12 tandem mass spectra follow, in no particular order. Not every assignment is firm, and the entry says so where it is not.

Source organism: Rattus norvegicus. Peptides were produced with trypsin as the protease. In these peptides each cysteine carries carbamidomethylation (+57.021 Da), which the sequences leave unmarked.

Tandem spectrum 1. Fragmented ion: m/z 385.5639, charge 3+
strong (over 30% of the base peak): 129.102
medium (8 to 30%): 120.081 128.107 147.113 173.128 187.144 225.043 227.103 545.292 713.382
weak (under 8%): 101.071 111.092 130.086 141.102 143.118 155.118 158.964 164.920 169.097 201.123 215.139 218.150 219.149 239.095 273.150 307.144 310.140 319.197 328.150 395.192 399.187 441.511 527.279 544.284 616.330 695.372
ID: VTIKPAPETAK
P(correct): 99%
Elemental formula: C52H91N13O16
Calculated mass: 1153.6707 Da
Bond coverage: 7 of 10
Precursor neutral mass: 1153.670 Da
Residues whose order the peaks leave open: V1-T2, I3-K4, P7-E8
Fragment matches: 147.113: y1, 218.150: y2, 319.197: y3, 545.292: y5, 273.150: y5++, 616.330: y6, 713.382: y7, 201.123: b2, 129.102: y1-H2O, 130.086: y1-NH3, 527.279: y5-H2O, 695.372: y7-H2O, 173.128: a2, 310.140: int PET-H2O, 328.150: int PET, 395.192: int PAPE, 399.187: int APET

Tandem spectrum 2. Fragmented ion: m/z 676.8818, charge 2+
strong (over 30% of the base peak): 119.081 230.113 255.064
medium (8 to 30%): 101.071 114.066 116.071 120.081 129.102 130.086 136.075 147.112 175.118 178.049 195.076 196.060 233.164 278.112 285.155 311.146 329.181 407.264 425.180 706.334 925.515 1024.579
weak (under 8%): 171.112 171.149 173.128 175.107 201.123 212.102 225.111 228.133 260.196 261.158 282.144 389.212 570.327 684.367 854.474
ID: TQVVAGINYFIK
P(correct): 99%
Elemental formula: C64H101N15O17
Calculated mass: 1351.7500 Da
Bond coverage: 9 of 11
Precursor neutral mass: 1351.749 Da
Residues whose order the peaks leave open: T1-Q2, G6-I7
Fragment matches: 147.112: y1, 260.196: y2, 407.264: y3, 570.327: y4, 684.367: y5, 854.474: y7, 925.515: y8, 1024.579: y9, 230.113: b2, 329.181: b3, 129.102: y1-H2O, 130.086: y1-NH3, 212.102: b2-H2O, 171.112: int VA, 228.133: int QV, 233.164: int FI-CO, 261.158: int FI, 278.112: int NY, 285.155: int GIN, 425.180: int NYF, 101.071: Q immonium, 120.081: F immonium, 136.075: Y immonium

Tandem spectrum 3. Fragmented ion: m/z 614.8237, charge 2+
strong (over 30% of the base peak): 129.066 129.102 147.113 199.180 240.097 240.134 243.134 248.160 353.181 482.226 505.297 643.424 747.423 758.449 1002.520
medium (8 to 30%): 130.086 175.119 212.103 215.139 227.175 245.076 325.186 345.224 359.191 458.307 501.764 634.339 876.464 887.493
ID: [-17.0265]-QQLELEKETK
P(correct): 99%
Elemental formula: C53H89N13O20
Calculated mass: 1227.6347 Da
Bond coverage: 7 of 9
Precursor neutral mass: 1227.633 Da
Residues whose order the peaks leave open: Q1-Q2, K7-E8
Fragment matches: 147.113: y1, 248.160: y2, 505.297: y4, 634.339: y5, 747.423: y6, 876.464: y7, 240.097: b2, 353.181: b3, 482.226: b4, 129.102: y1-H2O, 130.086: y1-NH3, 359.191: y3-H2O, 212.103: a2, 325.186: a3, 215.139: int LE-CO, 243.134: int LE

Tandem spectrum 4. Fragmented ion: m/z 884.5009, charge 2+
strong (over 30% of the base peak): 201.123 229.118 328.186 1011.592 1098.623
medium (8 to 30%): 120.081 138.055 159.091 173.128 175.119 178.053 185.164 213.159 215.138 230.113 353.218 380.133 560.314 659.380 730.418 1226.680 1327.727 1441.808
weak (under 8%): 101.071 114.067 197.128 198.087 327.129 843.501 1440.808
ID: DIVLTQSPALAVSLGQR
P(correct): 99%
Elemental formula: C77H134N22O25
Calculated mass: 1766.9890 Da
Bond coverage: 11 of 16
Precursor neutral mass: 1766.987 Da
Residues whose order the peaks leave open: D1-I2, P8-A9, S13-Q16
Fragment matches: 175.119: y1, 560.314: y5, 659.380: y6, 730.418: y7, 843.501: y8, 1011.592: y10, 1098.623: y11, 1226.680: y12, 1327.727: y13, 1440.808: y14, 229.118: b2, 328.186: b3, 201.123: a2, 185.164: int IV-CO, 197.128: int LT-H2O, 213.159: int IV, 215.138: int LT, 230.113: int TQ, 353.218: int PALA, 101.071: Q immonium, 1441.808: y14 isotope

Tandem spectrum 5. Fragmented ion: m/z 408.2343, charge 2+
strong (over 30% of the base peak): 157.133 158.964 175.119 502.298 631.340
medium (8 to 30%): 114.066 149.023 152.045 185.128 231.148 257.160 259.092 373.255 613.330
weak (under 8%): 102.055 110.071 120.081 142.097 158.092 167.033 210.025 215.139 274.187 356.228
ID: ALEEVVR
P(correct): 99%
Elemental formula: C35H62N10O12
Calculated mass: 814.4549 Da
Bond coverage: 5 of 6
Precursor neutral mass: 814.454 Da
Residues whose order the peaks leave open: A1-L2
Fragment matches: 175.119: y1, 274.187: y2, 373.255: y3, 502.298: y4, 631.340: y5, 185.128: b2, 158.092: y1-NH3, 257.160: y2-NH3, 356.228: y3-NH3, 613.330: y5-H2O, 157.133: a2, 259.092: int EE, 102.055: E immonium

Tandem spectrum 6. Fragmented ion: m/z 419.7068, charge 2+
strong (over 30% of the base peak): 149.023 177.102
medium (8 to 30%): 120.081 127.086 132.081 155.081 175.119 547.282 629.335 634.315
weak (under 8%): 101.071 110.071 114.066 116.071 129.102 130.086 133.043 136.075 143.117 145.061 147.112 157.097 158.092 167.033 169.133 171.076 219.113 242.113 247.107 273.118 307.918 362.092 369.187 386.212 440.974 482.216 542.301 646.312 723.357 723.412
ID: not identified
Precursor neutral mass: 837.399 Da

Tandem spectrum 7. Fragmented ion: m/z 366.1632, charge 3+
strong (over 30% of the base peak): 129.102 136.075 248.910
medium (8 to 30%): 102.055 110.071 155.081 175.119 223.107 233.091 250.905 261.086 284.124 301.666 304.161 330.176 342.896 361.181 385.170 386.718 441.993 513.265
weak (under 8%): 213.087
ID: no confident match
Precursor neutral mass: 1095.468 Da

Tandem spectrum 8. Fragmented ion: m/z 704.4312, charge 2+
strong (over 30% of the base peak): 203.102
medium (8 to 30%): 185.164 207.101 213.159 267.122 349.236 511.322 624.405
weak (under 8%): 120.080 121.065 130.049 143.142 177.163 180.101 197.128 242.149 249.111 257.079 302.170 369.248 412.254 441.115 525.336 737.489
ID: not identified
Precursor neutral mass: 1406.848 Da

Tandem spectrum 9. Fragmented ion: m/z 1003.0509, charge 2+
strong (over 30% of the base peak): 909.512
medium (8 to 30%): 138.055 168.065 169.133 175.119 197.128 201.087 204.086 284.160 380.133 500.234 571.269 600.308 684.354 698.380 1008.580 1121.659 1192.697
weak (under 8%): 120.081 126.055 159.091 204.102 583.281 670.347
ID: AELPVSSEALVPVLPAQER
P(correct): 90%
Elemental formula: C89H149N23O29
Calculated mass: 2004.0892 Da
Bond coverage: 8 of 18
Precursor neutral mass: 2004.087 Da
Residues whose order the peaks leave open: A1-E2, L3-S7, P12-L14, P15-E18
Fragment matches: 175.119: y1, 600.308: y5, 909.512: y8, 1008.580: y9, 1121.659: y10, 1192.697: y11, 201.087: b2, 684.354: b7, 583.281: y5-NH3, 169.133: int PV-CO, 197.128: int PV, 284.160: int PVS, 500.234: int PVSSE, 571.269: int PVSSEA

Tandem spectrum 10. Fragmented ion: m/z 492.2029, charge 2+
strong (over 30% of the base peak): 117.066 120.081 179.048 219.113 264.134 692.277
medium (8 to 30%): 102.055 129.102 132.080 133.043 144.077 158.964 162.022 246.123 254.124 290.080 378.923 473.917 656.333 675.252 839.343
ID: unidentified
Precursor neutral mass: 982.391 Da

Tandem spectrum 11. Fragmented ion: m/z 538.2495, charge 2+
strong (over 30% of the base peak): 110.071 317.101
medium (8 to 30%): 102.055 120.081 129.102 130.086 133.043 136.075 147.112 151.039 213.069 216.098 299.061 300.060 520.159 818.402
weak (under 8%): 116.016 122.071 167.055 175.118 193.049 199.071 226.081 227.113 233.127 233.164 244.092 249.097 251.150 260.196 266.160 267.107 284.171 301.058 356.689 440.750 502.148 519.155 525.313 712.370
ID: no confident match
Precursor neutral mass: 1074.484 Da

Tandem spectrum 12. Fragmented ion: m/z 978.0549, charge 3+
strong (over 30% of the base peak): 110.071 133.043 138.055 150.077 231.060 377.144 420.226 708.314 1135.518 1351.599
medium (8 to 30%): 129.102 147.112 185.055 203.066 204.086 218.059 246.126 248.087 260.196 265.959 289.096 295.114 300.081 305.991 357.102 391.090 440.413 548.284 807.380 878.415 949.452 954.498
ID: DDCGPGGCGSHAHCISEGEAAVCQCLK
P(correct): 90%
Elemental formula: C113H178N38O44S5
Calculated mass: 2931.1463 Da
Bond coverage: 12 of 26
Precursor neutral mass: 2931.143 Da
Residues whose order the peaks leave open: G4-I15, S16-E17, G18-E19
Fragment matches: 147.112: y1, 260.196: y2, 420.226: y3, 548.284: y4, 708.314: y5, 807.380: y6, 878.415: y7, 949.452: y8, 1135.518: y10, 1351.599: y12, 231.060: b2, 391.090: b3, 129.102: y1-H2O, 203.066: a2, 218.059: int CG, 289.096: int CQ, 110.071: H immonium, 133.043: C(cam) immonium